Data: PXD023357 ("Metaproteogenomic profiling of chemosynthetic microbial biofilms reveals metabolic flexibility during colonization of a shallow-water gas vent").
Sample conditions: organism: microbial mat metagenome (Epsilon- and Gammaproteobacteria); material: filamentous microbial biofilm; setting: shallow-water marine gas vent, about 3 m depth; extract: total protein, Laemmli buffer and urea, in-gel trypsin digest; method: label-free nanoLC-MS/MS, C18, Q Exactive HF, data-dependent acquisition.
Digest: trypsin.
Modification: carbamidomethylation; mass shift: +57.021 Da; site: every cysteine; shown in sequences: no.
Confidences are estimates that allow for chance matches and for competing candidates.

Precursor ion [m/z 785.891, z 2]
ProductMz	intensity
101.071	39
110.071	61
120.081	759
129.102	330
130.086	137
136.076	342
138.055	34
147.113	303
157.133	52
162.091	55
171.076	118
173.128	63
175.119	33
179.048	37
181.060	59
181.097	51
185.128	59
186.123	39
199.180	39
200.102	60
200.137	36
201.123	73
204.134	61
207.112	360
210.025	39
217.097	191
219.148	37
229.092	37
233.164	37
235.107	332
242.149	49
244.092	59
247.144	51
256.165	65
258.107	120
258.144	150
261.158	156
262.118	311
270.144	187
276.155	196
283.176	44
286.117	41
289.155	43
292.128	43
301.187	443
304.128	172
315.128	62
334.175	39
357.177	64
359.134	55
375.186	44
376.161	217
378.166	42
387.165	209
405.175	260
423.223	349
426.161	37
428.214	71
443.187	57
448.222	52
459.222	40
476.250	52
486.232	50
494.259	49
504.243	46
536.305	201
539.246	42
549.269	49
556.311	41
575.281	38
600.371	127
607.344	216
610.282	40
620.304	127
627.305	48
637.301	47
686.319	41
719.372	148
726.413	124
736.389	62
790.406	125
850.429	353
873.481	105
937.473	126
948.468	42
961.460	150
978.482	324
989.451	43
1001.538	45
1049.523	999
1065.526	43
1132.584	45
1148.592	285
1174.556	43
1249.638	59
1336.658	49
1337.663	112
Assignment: FSSTVAQNEALFEK
Estimated confidence: very high, 99%
Formula: C70H107N17O24; Monoisotopic mass: 1569.7675 Da; Intensity explained: 59%; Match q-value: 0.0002; Order taken from the database: F1-S2
Peak identities:
101.071	Q immonium
120.081	F immonium
129.102	y1-H2O
130.086	y1-NH3
147.113	y1
157.133	internal AL-CO
173.128	internal TV-CO
185.128	internal AL
200.102	internal AQ
201.123	internal TV
207.112	a2
217.097	b2-H2O
233.164	internal LF-CO
235.107	b2
244.092	internal NE
258.144	y2-H2O
261.158	internal LF
276.155	y2
304.128	b3-H2O
315.128	internal NEA
375.186	internal SSTV
405.175	b4-H2O
423.223	y3
428.214	internal NEAL
443.187	internal AQNE
504.243	b5-H2O
536.305	y4
575.281	b6-H2O
607.344	y5
736.389	y6
850.429	y7
961.460	y8-NH3
978.482	y8
1049.523	y9
1148.592	y10
1249.638	y11